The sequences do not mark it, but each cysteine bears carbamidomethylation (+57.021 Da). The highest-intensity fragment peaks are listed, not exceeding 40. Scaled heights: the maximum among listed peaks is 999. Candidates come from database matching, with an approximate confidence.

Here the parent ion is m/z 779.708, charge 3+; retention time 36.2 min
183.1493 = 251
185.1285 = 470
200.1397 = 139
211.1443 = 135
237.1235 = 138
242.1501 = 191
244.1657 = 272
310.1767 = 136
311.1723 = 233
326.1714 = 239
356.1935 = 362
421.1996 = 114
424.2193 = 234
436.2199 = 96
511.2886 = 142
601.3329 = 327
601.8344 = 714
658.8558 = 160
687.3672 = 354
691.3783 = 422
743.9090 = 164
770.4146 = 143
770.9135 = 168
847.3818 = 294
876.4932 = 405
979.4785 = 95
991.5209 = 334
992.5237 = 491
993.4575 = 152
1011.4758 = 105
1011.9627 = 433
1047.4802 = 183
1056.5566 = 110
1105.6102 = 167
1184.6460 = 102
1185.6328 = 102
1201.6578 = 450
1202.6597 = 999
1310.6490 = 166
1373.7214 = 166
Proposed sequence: NRRPDSDGVAYFEADITDAPK - uncertain, 60%
Precursor neutral mass: 2336.102 Da
Matched peaks:
- 244.1657: y2
- 421.1996: b7^2
- 847.3818: b15^2
- 1011.9627: b18^2
- 1047.4802: b19^2
- 979.4785: b9-H2O

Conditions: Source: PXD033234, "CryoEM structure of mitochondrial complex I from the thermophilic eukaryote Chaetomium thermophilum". Species sampled: Thermochaetoides thermophila. Experimental condition: material: purified mitochondrial complex I. Digest: trypsin. Mass spectrometer Orbitrap Fusion Lumos, fragmentation HCD.